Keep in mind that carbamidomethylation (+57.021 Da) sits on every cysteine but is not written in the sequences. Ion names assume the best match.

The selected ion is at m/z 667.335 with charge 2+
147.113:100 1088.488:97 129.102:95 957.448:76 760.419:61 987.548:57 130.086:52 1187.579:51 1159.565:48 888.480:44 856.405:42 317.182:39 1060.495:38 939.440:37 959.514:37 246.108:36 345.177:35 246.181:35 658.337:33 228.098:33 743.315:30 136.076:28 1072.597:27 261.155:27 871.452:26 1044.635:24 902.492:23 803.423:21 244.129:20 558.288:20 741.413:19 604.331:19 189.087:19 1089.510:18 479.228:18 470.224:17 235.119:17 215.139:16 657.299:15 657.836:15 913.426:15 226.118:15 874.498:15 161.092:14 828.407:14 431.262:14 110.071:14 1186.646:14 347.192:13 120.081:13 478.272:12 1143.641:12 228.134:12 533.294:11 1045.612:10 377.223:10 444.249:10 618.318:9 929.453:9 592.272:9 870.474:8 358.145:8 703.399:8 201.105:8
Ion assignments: y(1) (147.113); y(2) (246.181); y(3) (377.223); y(4) (478.272); b(5) (743.315); b(6) (856.405); b(7) (957.448); b(7)^2+ (479.228); b(8) (1088.488); y(1)-H2O (129.102); y(1)-NH3 (130.086); b(7)-H2O (939.440); b(7)-H2O^2+ (470.224); a(6) (828.407); a(7) (929.453); a(8) (1060.495); prec-H2O^2+ (658.337); Y immonium (136.076)
Leading candidate: MREYYITMVK (0.99)
PTMs: none | Monoisotopic mass: 1332.6570 Da | Cleavages seen: 5 of 9
Further peaks fit a co-eluting peptide: TSGVVQGVASVAEK, 2+, precursor 666.36. Ions: b(2) (189.087); b(3) (246.108); b(4) (345.177); y(3) (347.192); y(5) (533.294); y(6) (604.331); y(7) (703.399); y(8) (760.419); y(9) (888.480); y(10) (987.548); y(12) (1143.641)

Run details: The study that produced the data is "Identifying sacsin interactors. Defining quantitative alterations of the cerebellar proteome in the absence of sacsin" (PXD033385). The study covers Homo sapiens and Mus musculus. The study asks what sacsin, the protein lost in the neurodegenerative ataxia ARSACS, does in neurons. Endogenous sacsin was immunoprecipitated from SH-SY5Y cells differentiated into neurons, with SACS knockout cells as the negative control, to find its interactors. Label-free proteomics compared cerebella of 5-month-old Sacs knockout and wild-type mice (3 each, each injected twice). The sample: strain: C57BL/6; material: cerebellum; genotype: wild type; extract: whole tissue lysate (8 M urea); method: Orbitrap Exploris 480. The protease used was trypsin. Peptides were fragmented with HCD.